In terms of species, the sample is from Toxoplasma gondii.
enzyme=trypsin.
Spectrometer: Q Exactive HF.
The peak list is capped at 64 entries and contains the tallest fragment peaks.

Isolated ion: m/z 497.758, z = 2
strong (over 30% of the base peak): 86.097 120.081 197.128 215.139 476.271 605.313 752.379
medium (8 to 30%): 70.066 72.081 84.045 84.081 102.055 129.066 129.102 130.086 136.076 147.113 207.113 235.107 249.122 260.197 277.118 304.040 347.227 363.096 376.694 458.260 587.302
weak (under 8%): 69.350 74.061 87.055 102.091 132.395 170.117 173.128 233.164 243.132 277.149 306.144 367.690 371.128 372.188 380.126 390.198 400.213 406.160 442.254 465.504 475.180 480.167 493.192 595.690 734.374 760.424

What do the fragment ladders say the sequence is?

Since the precursor at m/z 497.758 has charge 2+, its neutral mass is 993.501 Da.

Here is the y series, read from the C-terminus and starting from water plus a proton (19.018):
y1 147.113: +128.095 = K
y2 260.197: +113.084 = L/I
y3 347.227: +87.030 = S
y4 476.271: +129.044 = E
y5 605.313: +129.042 = E
y6 752.379: +147.066 = F
MH+ exceeds the last y ion by 242.13, corresponding to a gap that fits E + L/I, or K + N (order open)

The b series is read from the N-terminus and starts from a proton (1.007):
b2 243.132: +242.125 = a gap that fits E + L/I, or K + N (order open)
b3 390.198: +147.066 = F

Sequence with mass gaps: [242.125 Da]FEESLK. I and L are not distinguished.

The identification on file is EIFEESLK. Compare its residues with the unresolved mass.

The gap of 242.125 is EI, calculated 242.127.
Its calculated mass is 993.502 Da, and the precursor gives 993.501.

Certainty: confident
Peak assignments: 84.045 E-18 immonium, 84.081 K-17 immonium, 86.097 L/I immonium, 102.055 a1, 120.081 F immonium, 129.102 y1-18, 130.086 y1-17, 147.113 y1, 215.139 a2, 243.132 b2, 249.122 int(FE-28), 260.197 y2, 277.118 int(FE), 347.227 y3, 367.690 y6-18^2, 372.188 b3-18, 376.694 y6^2, 390.198 b3, 406.160 int(FEE), 458.260 y4-18, 476.271 y4, 493.192 int(FEES), 587.302 y5-18, 605.313 y5, 734.374 y6-18, 752.379 y6